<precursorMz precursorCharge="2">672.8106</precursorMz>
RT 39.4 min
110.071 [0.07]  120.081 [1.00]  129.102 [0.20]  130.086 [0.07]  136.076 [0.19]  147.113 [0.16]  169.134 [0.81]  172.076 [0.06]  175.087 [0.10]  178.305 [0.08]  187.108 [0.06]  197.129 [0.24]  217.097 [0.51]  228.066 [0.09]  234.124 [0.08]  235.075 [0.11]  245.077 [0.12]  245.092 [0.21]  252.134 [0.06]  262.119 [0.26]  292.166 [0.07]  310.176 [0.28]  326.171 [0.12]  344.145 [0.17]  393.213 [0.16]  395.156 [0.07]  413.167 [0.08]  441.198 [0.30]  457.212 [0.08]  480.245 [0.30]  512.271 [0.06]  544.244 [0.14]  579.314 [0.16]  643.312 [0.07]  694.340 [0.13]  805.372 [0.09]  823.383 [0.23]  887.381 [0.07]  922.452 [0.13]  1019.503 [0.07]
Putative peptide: FNPVEDVSM(ox)YK (confident, 99%)
Precursor mass error: -0.1 ppm; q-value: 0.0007; Protein's organism: Scylla paramamosain; Order not shown by the fragments: F1-N2, P3-V4, E5-D6
Peak identities:
- 120.08: imm F
- 129.10: y1-H2O+
- 130.09: y1-NH3+
- 136.08: imm Y
- 147.11: y1+
- 234.12: a2+
- 245.09: b2-NH3+
- 262.12: b2+
- 292.17: y2-H2O+
- 310.18: y2+
- 326.17: internal PVE
- 344.15: internal VED
- 393.21: y3-CH4SO+
- 441.20: internal PVED
- 457.21: y3+
- 480.25: y4-CH4SO+
- 544.24: y4+
- 579.31: y5-CH4SO+
- 643.31: y5+
- 694.34: y6-CH4SO+
- 823.38: y7-CH4SO+
- 887.38: y7+
- 922.45: y8-CH4SO+
- 1019.50: y9-CH4SO+

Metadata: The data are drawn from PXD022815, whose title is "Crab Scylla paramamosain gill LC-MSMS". Taxonomy: Scylla paramamosain. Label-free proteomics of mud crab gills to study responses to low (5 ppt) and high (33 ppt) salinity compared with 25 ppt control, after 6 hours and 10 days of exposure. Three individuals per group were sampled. Protease: trypsin. The peptide ions were fragmented by HCD; the mass spectrometer was Orbitrap Fusion Lumos.